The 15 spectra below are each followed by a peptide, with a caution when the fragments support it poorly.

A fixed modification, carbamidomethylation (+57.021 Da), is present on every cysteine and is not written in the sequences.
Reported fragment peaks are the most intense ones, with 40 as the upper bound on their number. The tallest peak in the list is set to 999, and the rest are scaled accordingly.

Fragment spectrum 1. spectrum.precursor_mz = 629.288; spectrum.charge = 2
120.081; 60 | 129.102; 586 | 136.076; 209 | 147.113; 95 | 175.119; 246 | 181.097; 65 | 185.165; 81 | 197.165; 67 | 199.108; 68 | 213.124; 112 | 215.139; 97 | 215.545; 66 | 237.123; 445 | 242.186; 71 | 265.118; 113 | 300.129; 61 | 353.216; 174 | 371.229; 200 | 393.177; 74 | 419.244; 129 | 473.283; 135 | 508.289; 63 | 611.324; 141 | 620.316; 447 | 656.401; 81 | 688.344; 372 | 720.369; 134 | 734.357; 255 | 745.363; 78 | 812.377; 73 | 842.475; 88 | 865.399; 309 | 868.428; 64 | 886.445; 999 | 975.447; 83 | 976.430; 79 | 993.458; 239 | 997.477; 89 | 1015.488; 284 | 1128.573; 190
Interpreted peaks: 136.076 Imm-Y, 175.119 y1, 237.123 a2, 265.118 b2, 393.177 b3, 620.316 y5, 734.357 y6, 865.399 y7, 976.430 y8-NH3, 993.458 y8
Ranking:
- TYQMNPANYR - 0.99
Intensity explained: 33%
Backbone bonds with an ion: 5 of 9
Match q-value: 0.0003
Source protein: Delta-aminolevulinic acid dehydratase (LOC100843029, I1GKA8)
Precursor neutral mass: 1256.561 Da

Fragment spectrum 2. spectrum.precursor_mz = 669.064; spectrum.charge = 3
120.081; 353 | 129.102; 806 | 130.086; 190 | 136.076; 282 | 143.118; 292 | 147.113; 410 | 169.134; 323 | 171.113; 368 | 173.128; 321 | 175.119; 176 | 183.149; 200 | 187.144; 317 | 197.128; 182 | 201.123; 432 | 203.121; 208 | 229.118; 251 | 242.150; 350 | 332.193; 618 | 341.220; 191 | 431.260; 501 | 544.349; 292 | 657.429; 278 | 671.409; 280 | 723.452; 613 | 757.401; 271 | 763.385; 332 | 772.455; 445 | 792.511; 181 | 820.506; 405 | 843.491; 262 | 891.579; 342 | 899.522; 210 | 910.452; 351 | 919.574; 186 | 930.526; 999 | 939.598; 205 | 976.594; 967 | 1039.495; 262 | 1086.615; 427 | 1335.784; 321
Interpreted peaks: 129.102 y1-H2O, 130.086 y1-NH3, 147.113 y1, 169.134 internal PV-CO, 197.128 internal PV, 201.123 internal DL-CO, 229.118 internal DL, 332.193 y3, 431.260 y4, 544.349 y5, 657.429 y6, 723.452 b6, 772.455 y7, 792.511 a7, 820.506 b7, 843.491 y8, 891.579 a8, 919.574 b8, 930.526 y9, 976.594 b9, 1086.615 y11
Ranking:
- DKLRPLPVGVSADLLVGQK - 0.99
Intensity explained: 63%
Backbone bonds with an ion: 12 of 18
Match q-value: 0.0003
Source protein: PDZ domain-containing protein (LOC100824173, I1HG88)
Precursor neutral mass: 2004.170 Da

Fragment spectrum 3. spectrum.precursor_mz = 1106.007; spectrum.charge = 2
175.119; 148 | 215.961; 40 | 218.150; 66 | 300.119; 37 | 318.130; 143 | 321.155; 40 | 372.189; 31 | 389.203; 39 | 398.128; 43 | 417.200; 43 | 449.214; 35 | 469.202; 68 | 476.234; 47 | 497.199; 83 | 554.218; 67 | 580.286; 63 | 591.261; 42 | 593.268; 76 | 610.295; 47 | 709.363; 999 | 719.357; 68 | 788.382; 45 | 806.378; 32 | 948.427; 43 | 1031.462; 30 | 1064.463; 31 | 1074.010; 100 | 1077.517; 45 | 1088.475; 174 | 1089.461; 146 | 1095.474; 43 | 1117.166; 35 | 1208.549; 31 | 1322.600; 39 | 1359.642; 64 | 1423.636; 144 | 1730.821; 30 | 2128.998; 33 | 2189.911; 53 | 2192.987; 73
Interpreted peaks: 218.150 y2, 300.119 b3-H2O, 318.130 b3, 372.189 internal VTGN, 389.203 a4, 417.200 b4, 476.234 y4, 591.261 y5, 719.357 y6, 788.382 b8, 948.427 y8, 1031.462 y9-CH4SO, 1074.010 p-CH4SO^2, 1095.474 y9, 1208.549 y10, 1322.600 y11, 1359.642 y12-CH4SO, 1423.636 y12, 1730.821 y16-CH4SO
Ranking:
- TTDVTGNVTNIM[+15.9949]NDKDEEAK - 0.99
Intensity explained: 32%
Backbone bonds with an ion: 11 of 19
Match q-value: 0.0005
Source protein: Elongation factor Tu (LOC100830133, I1IB68)
Precursor neutral mass: 2209.999 Da

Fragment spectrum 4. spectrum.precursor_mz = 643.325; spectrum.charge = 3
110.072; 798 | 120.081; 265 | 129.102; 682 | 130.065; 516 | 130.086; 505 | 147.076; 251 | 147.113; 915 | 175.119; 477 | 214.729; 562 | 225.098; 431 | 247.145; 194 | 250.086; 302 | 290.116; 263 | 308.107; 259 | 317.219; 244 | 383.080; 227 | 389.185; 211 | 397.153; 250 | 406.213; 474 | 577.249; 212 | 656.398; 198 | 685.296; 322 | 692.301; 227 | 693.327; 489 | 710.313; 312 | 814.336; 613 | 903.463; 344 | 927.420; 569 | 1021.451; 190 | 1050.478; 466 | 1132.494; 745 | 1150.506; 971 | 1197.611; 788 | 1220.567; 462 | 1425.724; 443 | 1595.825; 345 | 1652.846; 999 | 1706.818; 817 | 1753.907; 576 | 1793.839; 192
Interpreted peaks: 110.072 Imm-H, 147.076 a2, 175.119 y1, 1197.611 y10, 1425.724 y12, 1595.825 y14, 1652.846 y15, 1753.907 y16
Ranking:
- SSTGGLLDVRHDMEALAR - 0.90
Intensity explained: 26%
Backbone bonds with an ion: 6 of 17
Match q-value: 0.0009
Source protein: threonine synthase (LOC100826132, I1HQL5)
Precursor neutral mass: 1926.953 Da

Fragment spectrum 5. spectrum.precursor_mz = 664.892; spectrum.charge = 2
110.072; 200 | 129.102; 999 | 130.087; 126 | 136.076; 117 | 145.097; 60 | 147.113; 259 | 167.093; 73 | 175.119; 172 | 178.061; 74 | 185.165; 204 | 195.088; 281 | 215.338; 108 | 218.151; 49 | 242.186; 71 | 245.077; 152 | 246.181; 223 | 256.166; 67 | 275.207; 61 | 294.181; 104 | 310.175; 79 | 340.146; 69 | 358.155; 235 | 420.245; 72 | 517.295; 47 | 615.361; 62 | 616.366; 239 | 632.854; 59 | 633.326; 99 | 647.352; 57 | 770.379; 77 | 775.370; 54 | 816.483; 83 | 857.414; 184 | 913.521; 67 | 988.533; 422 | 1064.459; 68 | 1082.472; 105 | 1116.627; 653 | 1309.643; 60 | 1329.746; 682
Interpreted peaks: 129.102 y1-H2O, 130.087 y1-NH3, 147.113 y1, 185.165 a2, 218.151 y2, 420.245 y4, 615.361 y12^2, 616.366 y6, 816.483 y8, 988.533 y10, 1116.627 y11
Ranking:
- VLKGDSLPVTTAK - 0.99
Intensity explained: 46%
Backbone bonds with an ion: 8 of 12
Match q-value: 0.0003
Source protein: Mg-protoporphyrin IX chelatase (LOC100826370, I1H168)
Precursor neutral mass: 1327.769 Da

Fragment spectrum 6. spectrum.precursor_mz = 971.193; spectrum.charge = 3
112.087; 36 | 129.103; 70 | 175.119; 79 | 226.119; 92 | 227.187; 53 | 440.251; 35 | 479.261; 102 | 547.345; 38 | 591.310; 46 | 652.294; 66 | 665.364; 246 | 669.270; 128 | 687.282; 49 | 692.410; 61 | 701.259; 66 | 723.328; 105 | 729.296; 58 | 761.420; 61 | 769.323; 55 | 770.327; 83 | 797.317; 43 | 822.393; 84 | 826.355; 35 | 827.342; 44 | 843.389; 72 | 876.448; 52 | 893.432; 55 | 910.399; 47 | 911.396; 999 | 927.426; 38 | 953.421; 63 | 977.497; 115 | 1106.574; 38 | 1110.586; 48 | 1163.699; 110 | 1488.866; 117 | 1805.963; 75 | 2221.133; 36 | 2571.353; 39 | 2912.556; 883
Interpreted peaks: 112.087 Imm-R-NH3, 175.119 y1, 692.410 y6, 1106.574 y10, 1110.586 b21^2, 1163.699 b11, 1488.866 b14
Ranking:
- GKRPLLGLRGDLPDTTDEVADVLGTFR - 0.60
- none of these - 0.40
Precursor neutral mass: 2910.557 Da

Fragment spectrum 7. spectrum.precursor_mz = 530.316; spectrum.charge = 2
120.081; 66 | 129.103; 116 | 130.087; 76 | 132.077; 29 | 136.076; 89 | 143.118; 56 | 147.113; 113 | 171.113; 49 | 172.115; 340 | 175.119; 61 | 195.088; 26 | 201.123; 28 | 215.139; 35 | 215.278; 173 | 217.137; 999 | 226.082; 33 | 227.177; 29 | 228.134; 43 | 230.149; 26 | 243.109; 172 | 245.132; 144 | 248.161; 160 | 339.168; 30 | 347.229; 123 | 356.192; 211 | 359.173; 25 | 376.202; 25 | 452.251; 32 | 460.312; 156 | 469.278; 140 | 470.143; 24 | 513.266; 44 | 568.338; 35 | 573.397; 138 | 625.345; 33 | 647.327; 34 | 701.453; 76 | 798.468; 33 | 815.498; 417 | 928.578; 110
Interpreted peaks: 129.103 y1-H2O, 130.087 y1-NH3, 147.113 y1, 201.123 internal VT, 217.137 a2, 227.177 internal IL, 228.134 internal LN, 230.149 y2-H2O, 243.109 internal NQ, 245.132 b2, 248.161 y2, 347.229 y3, 356.192 internal LNQ, 359.173 b3, 460.312 y4, 469.278 internal LNQI, 573.397 y5, 701.453 y6, 798.468 y7-NH3, 815.498 y7, 928.578 y8
Ranking:
- MLNQILVTK - 0.99
Intensity explained: 73%
Backbone bonds with an ion: 8 of 8
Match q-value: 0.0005
Source protein: Succinate--CoA ligase [ADP-forming] subunit beta, mitochondrial (LOC100835038, I1IBP6)
Precursor neutral mass: 1058.617 Da

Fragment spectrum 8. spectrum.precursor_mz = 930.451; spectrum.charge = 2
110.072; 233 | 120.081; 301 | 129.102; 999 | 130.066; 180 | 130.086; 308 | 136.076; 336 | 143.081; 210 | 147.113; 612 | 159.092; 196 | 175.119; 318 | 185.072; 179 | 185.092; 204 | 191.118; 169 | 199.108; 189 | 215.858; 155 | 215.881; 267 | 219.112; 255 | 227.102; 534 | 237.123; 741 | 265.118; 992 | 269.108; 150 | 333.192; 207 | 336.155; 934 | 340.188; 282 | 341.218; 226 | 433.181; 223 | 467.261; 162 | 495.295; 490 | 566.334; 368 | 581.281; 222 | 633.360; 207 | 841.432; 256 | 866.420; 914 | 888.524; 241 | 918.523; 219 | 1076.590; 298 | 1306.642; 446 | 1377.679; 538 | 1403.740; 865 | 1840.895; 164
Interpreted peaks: 120.081 Imm-F, 129.102 y1-H2O, 130.086 y1-NH3, 136.076 Imm-Y, 147.113 y1, 191.118 internal AF-CO, 219.112 internal AF, 237.123 a2, 265.118 b2, 336.155 b3, 633.360 y6, 918.523 y9, 1076.590 y11, 1306.642 y13, 1377.679 y14
Ranking:
- TYAFADDGTTAINATSIK - 0.90
Intensity explained: 50%
Backbone bonds with an ion: 8 of 17
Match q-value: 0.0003
Source protein: Uncharacterized protein (LOC100836889, I1IAV6)
Precursor neutral mass: 1858.887 Da

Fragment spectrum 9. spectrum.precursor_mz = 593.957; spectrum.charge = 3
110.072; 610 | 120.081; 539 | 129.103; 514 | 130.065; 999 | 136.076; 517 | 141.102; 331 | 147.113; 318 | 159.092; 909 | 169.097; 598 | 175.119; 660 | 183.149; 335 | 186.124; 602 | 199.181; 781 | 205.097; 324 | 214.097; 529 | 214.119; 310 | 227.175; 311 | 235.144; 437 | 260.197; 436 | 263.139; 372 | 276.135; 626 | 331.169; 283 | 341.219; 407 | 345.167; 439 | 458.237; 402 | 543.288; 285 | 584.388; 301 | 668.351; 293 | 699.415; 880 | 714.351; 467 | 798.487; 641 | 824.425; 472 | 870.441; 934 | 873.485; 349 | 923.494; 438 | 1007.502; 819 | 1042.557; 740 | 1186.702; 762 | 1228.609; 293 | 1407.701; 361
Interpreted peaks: 110.072 Imm-H, 159.092 Imm-W, 175.119 y1, 345.167 a2, 458.237 y4, 714.351 y7, 870.441 y9, 1007.502 y10, 1407.701 y14
Ranking:
- WWSEALHGVANAPADR - 0.90
Intensity explained: 27%
Backbone bonds with an ion: 6 of 15
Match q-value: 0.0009
Source protein: Fibronectin type III-like domain-containing protein (LOC100826449, I1IF60)
Precursor neutral mass: 1778.849 Da

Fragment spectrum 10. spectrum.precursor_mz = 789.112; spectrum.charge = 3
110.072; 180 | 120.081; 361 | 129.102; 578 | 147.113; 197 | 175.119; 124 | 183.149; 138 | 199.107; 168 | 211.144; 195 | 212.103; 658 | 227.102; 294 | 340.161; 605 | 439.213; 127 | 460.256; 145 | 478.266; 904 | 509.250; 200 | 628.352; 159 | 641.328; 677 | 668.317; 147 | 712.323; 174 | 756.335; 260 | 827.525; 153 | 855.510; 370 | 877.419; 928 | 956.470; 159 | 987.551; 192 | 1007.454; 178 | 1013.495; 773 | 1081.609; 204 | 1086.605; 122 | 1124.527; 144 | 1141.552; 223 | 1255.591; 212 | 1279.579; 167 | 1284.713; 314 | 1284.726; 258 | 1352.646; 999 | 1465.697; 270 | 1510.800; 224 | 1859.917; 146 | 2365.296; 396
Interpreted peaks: 120.081 Imm-F, 175.119 y1, 628.352 b5, 827.525 a7, 855.510 b7, 987.551 y8, 1081.609 b9, 1086.605 y9, 1284.713 y11, 1510.800 y13, 2365.296 p
Ranking:
- RFQPVKVPEPTVDETIQILR - 0.90
Intensity explained: 21%
Backbone bonds with an ion: 6 of 19
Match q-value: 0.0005
Precursor neutral mass: 2364.314 Da

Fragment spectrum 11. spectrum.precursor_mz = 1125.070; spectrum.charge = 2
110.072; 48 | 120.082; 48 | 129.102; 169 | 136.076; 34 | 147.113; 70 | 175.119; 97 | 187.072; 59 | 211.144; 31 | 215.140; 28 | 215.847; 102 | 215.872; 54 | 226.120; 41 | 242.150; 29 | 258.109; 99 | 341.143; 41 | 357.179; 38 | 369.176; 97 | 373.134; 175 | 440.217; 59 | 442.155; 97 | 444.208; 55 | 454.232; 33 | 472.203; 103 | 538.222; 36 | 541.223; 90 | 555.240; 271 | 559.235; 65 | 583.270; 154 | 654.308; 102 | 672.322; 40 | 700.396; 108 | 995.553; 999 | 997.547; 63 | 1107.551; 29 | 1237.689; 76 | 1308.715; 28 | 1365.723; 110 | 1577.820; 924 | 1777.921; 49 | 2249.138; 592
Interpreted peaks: 175.119 y1, 187.072 b2, 211.144 internal LP, 242.150 internal GAI, 258.109 b3, 341.143 internal PDGA, 357.179 internal AADV, 373.134 b4, 444.208 a5, 454.232 internal PDGAI, 472.203 b5, 541.223 b6-H2O, 559.235 b6, 583.270 internal PDGAIE, 654.308 b7-H2O, 672.322 b7, 700.396 y6, 995.553 y9, 1107.551 b12-H2O, 1237.689 y11, 1308.715 y12, 1365.723 y13, 1577.820 y15, 1777.921 y17, 2249.138 p
Ranking:
- DAADVSLPDGAIEPPTPLSEVR - 0.99
Intensity explained: 77%
Backbone bonds with an ion: 12 of 21
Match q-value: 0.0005
Source protein: Glycylpeptide N-tetradecanoyltransferase (BRADI_2g47830v3, I1HQU2)
Precursor neutral mass: 2248.125 Da

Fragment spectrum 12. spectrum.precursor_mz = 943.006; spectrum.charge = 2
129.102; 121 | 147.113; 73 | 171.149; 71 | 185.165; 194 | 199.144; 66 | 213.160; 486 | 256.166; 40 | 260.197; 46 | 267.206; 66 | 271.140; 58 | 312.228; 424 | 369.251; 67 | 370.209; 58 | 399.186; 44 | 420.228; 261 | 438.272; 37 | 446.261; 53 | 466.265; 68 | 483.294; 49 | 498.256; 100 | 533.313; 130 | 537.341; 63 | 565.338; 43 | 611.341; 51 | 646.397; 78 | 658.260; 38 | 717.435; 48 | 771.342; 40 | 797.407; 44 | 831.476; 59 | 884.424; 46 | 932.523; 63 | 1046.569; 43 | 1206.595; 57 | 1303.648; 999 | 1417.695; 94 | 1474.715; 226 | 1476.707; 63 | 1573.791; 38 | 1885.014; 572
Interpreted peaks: 129.102 y1-H2O, 147.113 y1, 171.149 internal VV-CO, 185.165 a2, 199.144 internal VV, 213.160 b2, 256.166 internal VVG, 260.197 y2, 271.140 internal VGN, 312.228 b3, 369.251 internal IVVG, 370.209 internal VVGN, 420.228 y3, 533.313 y4, 565.338 b6-NH3, 646.397 y5, 658.260 internal PCNTNA, 717.435 y6, 831.476 y7, 932.523 y8, 1046.569 y9, 1206.595 y10, 1303.648 y11, 1417.695 y12, 1474.715 y13, 1573.791 y14, 1885.014 p
Ranking:
- VIVVGNPCNTNALICLK - 0.99
Intensity explained: 86%
Backbone bonds with an ion: 15 of 16
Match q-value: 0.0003
Source protein: malate dehydrogenase (NADP(+)) (LOC100837587, I1I014)
Precursor neutral mass: 1883.997 Da

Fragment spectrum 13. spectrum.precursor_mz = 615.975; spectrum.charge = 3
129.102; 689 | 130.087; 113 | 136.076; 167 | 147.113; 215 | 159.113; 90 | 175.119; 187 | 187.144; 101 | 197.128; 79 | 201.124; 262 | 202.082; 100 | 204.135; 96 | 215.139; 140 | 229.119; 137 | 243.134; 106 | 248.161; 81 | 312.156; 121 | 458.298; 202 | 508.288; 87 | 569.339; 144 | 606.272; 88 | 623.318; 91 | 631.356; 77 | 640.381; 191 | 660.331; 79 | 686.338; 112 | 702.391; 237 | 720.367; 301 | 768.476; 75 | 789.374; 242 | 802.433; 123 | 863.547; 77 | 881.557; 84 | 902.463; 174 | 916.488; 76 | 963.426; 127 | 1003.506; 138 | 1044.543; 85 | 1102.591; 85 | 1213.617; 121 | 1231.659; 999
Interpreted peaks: 129.102 y1-H2O, 130.087 y1-NH3, 147.113 y1, 248.161 y2, 458.298 y4, 686.338 b6, 802.433 y7, 1213.617 y12-H2O
Ranking:
- [+42.0106]-SKEEVAAADTSEQPITK - 0.85
- none of these - 0.15
Intensity explained: 25%
Backbone bonds with an ion: 5 of 16
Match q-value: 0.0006
Source protein: Uncharacterized protein (LOC100836595, I1ISB9)
Precursor neutral mass: 1844.903 Da

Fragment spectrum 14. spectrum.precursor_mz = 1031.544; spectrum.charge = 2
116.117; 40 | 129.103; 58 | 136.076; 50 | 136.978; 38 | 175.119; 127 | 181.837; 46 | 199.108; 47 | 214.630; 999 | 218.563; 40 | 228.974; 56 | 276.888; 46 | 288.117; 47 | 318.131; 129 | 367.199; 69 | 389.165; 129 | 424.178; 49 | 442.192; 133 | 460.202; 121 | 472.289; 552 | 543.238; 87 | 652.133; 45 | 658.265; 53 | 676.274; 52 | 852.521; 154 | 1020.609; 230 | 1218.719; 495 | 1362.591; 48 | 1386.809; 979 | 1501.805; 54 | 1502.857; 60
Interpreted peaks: 175.119 y1, 199.108 internal PT, 288.117 internal TDA, 318.131 b3, 367.199 internal PAPT, 389.165 b4, 442.192 b5-H2O, 460.202 b5, 472.289 y4, 543.238 b6-H2O, 658.265 b7-H2O, 676.274 b7, 852.521 y8, 1020.609 y10, 1218.719 y12, 1386.809 y14
Ranking:
- TTDAATDPAPTPAPIAVPSLR - 0.90
Intensity explained: 68%
Backbone bonds with an ion: 9 of 20
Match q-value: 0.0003
Source protein: ATP-dependent 6-phosphofructokinase (LOC100839985, I1H114)
Precursor neutral mass: 2061.073 Da

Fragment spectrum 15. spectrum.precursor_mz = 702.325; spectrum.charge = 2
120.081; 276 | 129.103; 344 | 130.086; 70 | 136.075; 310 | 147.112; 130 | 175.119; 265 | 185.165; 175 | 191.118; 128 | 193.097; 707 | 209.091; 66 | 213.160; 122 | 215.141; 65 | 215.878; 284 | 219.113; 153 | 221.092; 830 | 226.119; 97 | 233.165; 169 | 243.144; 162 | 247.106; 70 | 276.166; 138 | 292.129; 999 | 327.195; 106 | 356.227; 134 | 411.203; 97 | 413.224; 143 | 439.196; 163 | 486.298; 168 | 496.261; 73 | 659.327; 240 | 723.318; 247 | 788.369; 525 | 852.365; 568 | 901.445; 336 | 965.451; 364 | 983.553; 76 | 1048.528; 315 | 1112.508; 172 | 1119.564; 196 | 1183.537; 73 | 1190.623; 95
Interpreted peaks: 120.081 Imm-F, 136.075 Imm-Y, 175.119 y1, 191.118 internal AF-CO, 193.097 a2, 219.113 internal AF, 221.092 b2, 276.166 y2, 292.129 b3, 411.203 a4, 413.224 y3, 439.196 b4, 496.261 y4-CH4SO, 659.327 y5-CH4SO, 723.318 y5, 788.369 y6-CH4SO, 852.365 y6, 901.445 y7-CH4SO, 965.451 y7, 1112.508 y8, 1183.537 y9
Ranking:
- GYAFIEYM[+15.9949]HTR - 0.99
Intensity explained: 71%
Backbone bonds with an ion: 8 of 10
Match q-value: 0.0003
Source protein: RRM domain-containing protein (LOC100845610, I1I319)
Precursor neutral mass: 1402.635 Da

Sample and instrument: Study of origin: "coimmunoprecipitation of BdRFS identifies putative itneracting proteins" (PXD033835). organism=Brachypodium distachyon. The study looks for proteins that interact with the Brachypodium distachyon Regulator of Stress and Flowering protein (BdRFS) in healthy leaf tissue. An N-terminally His-SUMO-tagged BdRFS, truncated by its first 45 residues to make it soluble, was used as bait for co-immunoprecipitation, and the eluted proteins were identified by LC-MS/MS. The digest was prepared with trypsin. Mass spectrometer: Q Exactive HF. Fragment m/z values are singly charged equivalents where a charge could be assigned, and as recorded otherwise.